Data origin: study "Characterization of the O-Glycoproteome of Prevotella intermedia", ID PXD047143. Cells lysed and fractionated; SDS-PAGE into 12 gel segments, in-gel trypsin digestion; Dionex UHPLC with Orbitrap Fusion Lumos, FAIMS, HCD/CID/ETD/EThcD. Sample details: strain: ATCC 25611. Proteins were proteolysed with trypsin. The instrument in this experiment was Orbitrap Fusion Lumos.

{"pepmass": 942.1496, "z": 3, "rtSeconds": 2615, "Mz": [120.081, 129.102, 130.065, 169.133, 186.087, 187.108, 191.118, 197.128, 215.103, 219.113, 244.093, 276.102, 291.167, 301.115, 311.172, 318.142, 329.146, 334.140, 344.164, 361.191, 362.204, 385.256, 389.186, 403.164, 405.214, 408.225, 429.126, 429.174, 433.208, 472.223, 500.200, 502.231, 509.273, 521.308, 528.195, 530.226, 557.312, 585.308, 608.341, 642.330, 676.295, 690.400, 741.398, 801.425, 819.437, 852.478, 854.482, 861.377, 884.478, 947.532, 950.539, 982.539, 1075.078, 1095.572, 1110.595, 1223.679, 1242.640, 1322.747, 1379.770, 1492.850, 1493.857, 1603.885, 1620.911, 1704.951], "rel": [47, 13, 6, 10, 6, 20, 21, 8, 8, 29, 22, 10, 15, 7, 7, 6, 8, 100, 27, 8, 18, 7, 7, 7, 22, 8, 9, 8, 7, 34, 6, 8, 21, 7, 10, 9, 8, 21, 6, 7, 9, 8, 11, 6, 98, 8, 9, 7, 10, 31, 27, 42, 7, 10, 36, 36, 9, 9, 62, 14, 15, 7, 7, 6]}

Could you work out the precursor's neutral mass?
2823.427 Da, obtained as 3 × (m/z − 1.00728).

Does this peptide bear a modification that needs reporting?
Yes, it has oxidation on M11.

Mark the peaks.
120.081 -> immonium F, 129.102 -> y1-H2O, 169.133 -> int PV-CO, 186.087 -> int GQ, 187.108 -> int DV-CO, 191.118 -> a2, 197.128 -> int PV, 215.103 -> int DV, 219.113 -> b2, 244.093 -> int NE, 276.102 -> int M(+15.99)Q, 291.167 -> y3, 301.115 -> int NEG, 311.172 -> int PNV, 329.146 -> int DVN, 334.140 -> b3, 344.164 -> int PVM(+15.99), 362.204 -> y4, 389.186 -> int M(+15.99)QI, 405.214 -> a4, 429.174 -> int NEGQ, 433.208 -> b4, 472.223 -> int QPVM(+15.99), 509.273 -> y5, 530.226 -> b5-NH3, 585.308 -> int PVM(+15.99)QI, 608.341 -> y6, 642.330 -> int PVM(+15.99)QIG, 676.295 -> b6, 801.425 -> y8-H2O, 819.437 -> y8, 852.478 -> y16-CH4SO++, 861.377 -> b8, 884.478 -> y16++, 947.532 -> y9, 950.539 -> y18-CH4SO++, 982.539 -> y18++, 1075.078 -> y20++, 1110.595 -> y10, 1223.679 -> y11, 1322.747 -> y12, 1379.770 -> y13, 1492.850 -> y14, 1493.857 -> y14 isotope, 1603.885 -> y15-NH3, 1620.911 -> y15

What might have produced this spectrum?
FADVNEGQPVM(+15.99)QIGVLYKPNVFAGSK - 99%

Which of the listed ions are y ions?
y3, y4, y5, y6, y8, y9, y10, y11, y12, y13, y14, y15, y16, y18 and y20.

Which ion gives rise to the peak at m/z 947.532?
At m/z 947.532: y9, corresponding to the last 9 residues (KPNVFAGSK), charge 1+.

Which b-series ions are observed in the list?
b2, b3, b4, b6 and b8.

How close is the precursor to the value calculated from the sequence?
The calculated value is m/z 942.1495, and the resulting error is +0.1 ppm.